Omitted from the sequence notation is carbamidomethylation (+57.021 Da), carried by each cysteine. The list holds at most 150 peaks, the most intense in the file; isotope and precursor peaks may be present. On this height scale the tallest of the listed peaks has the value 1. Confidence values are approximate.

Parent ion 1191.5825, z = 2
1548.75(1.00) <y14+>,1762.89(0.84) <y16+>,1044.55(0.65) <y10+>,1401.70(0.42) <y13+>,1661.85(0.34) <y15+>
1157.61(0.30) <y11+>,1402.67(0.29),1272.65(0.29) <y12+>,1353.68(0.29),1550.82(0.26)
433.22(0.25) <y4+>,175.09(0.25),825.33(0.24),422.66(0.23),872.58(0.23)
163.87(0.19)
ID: EGYGNVTLFEDIGAEQLLSNGR
Confidence: highly likely, 90%
Other contenders: none found
Calculated monoisotopic mass: 2381.1499 Da | Share of listed intensity explained: 67% | Bonds covered: 8 of 21 | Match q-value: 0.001 | Observed mass: 2381.150 Da | Residues whose order the peaks leave open: E1-V6, G13-L18, S19-R22

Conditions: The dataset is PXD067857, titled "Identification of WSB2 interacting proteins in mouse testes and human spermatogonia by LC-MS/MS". Organisms in this study: Homo sapiens and Mus musculus. Recorded for this sample: material: spermatogonia cell line lysate; treatment: control IgG pull-down. Proteins were cut into peptides with trypsin. Acquisition was done on Orbitrap Fusion Lumos. Multiply charged fragments may be listed at their singly charged m/z, since the data were charge-deconvoluted.